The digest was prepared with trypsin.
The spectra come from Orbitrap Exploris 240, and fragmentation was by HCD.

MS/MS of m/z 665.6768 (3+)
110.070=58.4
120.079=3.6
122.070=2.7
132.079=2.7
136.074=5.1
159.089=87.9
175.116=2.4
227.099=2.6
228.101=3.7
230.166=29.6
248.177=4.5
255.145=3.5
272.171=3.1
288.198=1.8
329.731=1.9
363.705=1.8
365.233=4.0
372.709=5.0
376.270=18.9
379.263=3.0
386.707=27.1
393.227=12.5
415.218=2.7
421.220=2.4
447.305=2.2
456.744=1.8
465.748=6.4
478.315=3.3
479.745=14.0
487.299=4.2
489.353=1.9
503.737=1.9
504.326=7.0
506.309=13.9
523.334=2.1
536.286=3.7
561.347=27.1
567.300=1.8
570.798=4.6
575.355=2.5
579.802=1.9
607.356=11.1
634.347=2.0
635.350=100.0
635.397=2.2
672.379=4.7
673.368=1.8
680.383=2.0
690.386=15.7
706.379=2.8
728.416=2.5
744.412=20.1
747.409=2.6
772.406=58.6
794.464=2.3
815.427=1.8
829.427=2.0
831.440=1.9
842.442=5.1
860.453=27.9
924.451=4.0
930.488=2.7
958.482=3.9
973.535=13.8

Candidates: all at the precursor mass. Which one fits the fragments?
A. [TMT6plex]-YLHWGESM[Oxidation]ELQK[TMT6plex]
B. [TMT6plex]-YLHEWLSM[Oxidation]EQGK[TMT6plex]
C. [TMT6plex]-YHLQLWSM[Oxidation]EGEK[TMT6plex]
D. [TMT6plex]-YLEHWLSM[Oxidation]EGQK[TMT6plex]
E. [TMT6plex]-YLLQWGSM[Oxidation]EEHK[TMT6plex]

Result: D, [TMT6plex]-YLEHWLSM[Oxidation]EGQK[TMT6plex].

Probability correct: 99%
Fragment assignments: 376.270 [y1]; 504.326 [y2]; 561.347 [y3]; 690.386 [y4]; 924.451 [y6]; 393.227 [b1]; 506.309 [b2]; 635.350 [b3]; 772.406 [b4]; 386.707 [b4(2+)]; 958.482 [b5]; 479.745 [b5(2+)]; 536.286 [b6(2+)]; 579.802 [b7(2+)]; 487.299 [y2-NH3]; 672.379 [y4-H2O]; 860.453 [y6-CH4SO]; 973.535 [y7-CH4SO]; 570.798 [b7-H2O(2+)]; 365.233 [a1]; 478.315 [a2]; 607.356 [a3]; 744.412 [a4]; 930.488 [a5]; 110.070 [H immonium]; 136.074 [Y immonium]; 159.089 [W immonium]; 230.166 [cleaved tag]